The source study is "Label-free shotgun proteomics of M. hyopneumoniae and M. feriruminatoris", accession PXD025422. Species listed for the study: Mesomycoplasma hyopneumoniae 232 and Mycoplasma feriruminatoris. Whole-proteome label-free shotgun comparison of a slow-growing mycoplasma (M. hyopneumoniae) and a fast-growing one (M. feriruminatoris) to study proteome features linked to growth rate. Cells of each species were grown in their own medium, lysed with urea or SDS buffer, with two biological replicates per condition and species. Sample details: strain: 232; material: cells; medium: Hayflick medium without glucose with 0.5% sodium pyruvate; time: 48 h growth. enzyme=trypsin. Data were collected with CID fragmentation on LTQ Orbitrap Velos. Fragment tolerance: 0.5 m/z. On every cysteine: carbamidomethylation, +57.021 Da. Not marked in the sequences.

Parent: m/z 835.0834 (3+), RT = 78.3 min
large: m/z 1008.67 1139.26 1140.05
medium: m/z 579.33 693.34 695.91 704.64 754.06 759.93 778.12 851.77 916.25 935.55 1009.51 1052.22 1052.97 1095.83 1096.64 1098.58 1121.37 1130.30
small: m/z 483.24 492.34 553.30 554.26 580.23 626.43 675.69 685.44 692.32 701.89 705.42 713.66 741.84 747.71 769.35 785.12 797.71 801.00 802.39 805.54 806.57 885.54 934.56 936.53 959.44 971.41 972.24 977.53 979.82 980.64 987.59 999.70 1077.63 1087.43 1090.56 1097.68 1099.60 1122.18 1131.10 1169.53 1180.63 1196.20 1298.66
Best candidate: LISSSGQEFFGVAGHTSIHIMER (confidence 0.99)
Modified residues: none
Theoretical neutral mass: 2502.2325 Da
Mass error: -1.7 ppm
Protein: Endo-1,4-beta-glucanase (celM, Q601F0)
Observed mass: 2502.228 Da
Order not fixed by the main ion series: G6-Q7, G11-V12, G14-T16, S17-I18, H19-R23
Fragment annotation:
- y11++, 626.43
- y5+, 685.44
- y13++, 704.64
- y14++, 778.12
- b8+, 802.39
- y7+, 885.54
- y16++, 916.25
- y18++, 1008.67
- y19++, 1052.22
- y20++, 1095.83
- y21-H2O++, 1130.30
- y21++, 1139.26
- y10+, 1180.63